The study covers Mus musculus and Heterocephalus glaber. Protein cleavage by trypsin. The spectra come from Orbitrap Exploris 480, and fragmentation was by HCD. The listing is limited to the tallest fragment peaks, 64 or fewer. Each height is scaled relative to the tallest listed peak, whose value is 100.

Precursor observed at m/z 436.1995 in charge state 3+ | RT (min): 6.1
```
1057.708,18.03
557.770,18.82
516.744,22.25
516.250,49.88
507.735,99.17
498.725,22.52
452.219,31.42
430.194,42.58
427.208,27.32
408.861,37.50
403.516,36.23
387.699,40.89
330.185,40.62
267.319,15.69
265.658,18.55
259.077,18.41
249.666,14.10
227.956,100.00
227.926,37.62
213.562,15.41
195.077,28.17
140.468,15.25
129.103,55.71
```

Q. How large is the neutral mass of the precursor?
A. First m/z − 1.00728, then × 3: 1305.577 Da.

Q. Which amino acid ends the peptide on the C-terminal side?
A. Arginine, i.e. R.

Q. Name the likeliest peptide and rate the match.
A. QM(+15.99)QEDEQRAR (confidence 0.99)

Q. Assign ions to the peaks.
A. 507.735 -> y8-NH3^2+, 516.250 -> y8^2+, 430.194 -> parent-H2O^3+, 387.699 -> y6^2+, 330.185 -> y5^2+, 452.219 -> y7^2+, 259.077 -> b2-NH3